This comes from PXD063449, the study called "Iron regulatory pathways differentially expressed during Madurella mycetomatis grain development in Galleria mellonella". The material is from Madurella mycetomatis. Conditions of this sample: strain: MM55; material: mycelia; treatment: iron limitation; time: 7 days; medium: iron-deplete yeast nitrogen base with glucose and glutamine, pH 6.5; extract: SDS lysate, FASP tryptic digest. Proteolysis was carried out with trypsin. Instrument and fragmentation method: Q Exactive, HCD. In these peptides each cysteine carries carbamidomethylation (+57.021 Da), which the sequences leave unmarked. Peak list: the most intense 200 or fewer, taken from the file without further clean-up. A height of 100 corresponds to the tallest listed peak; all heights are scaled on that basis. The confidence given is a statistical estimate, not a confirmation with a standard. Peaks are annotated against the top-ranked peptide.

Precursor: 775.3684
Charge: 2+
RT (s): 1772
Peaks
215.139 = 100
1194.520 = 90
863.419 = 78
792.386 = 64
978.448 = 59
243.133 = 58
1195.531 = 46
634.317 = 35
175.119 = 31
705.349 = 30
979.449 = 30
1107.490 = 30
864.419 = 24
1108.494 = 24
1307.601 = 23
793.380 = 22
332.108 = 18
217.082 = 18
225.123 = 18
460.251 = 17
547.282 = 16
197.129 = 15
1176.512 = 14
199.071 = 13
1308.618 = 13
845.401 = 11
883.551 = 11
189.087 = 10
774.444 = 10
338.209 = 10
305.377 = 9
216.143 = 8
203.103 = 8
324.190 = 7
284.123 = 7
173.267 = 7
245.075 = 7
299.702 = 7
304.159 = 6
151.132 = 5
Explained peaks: 175.119 [y1]; 189.087 [internal SE-28]; 199.071 [internal SE-18]; 215.139 [a2]; 216.143 [a2 isotope]; 217.082 [internal SE]; 225.123 [b2-18]; 243.133 [b2]; 245.075 [internal ED]; 304.159 [y2]; 332.108 [internal SED]; 338.209 [b3-18]; 460.251 [y4]; 547.282 [y5]; 634.317 [y6]; 705.349 [y7]; 792.386 [y8]; 863.419 [y9]; 864.419 [y9 isotope]; 978.448 [y10]; 979.449 [y10 isotope]; 1107.490 [y11]; 1108.494 [y11 isotope]; 1176.512 [y12-18]; 1194.520 [y12]; 1195.531 [y12 isotope]; 1307.601 [y13]
Peptide: ELLSEDASASSGVER
Posterior probability: 99%
Mods: none | Formula: C62H104N18O28 | Mass error: -2.9 ppm | Explained intensity: 87% | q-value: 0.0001 | Residues the ladder does not order: E1-L2, G12-V13